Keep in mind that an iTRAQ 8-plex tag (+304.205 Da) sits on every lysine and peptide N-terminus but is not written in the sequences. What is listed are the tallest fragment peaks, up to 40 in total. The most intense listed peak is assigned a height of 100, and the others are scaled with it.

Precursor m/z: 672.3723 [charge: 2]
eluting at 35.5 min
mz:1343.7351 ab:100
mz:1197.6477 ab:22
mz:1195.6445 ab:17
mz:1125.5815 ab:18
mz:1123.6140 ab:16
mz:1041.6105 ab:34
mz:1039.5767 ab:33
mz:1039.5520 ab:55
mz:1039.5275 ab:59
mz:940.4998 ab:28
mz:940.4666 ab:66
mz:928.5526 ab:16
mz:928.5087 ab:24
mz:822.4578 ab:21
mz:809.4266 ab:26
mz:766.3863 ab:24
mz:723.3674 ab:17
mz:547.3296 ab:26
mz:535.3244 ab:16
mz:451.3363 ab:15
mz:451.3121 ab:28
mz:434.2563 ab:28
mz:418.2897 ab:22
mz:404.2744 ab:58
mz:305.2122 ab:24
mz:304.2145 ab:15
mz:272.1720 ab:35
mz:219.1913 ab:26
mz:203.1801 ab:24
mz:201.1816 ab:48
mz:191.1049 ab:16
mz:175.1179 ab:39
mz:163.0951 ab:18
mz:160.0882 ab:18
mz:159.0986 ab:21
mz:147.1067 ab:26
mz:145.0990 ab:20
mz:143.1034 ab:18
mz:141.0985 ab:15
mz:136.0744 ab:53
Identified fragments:
136.0744	imm(Y)
175.1179	y1
305.2122	whole tag
404.2744	b1
535.3244	b2
723.3674	b4
809.4266	y7
822.4578	b5
940.4666	y8
1343.7351	precursor
Proposed sequence: VMGMVIAYR
Match confidence: 0.99
Other possibilities: -
Modified residues: only the fixed ones
Elemental formula: C53[13C]7H102N15[15N]O14S2
Backbone bonds with an ion: 5 of 8
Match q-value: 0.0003
Protein: Small ribosomal subunit protein eS1 (rps3ae, A0A097QVS8)
Order taken from the database: G3-M4, I6-Y8

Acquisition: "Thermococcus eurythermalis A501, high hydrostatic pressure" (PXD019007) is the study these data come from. Taxon: Thermococcus eurythermalis. Recorded for this sample: strain: A501; material: cells; medium: Thermococcales rich medium; genome: CP008887-CP008888. The peptides result from digestion with trypsin. Mass spectrometer: TripleTOF 5600.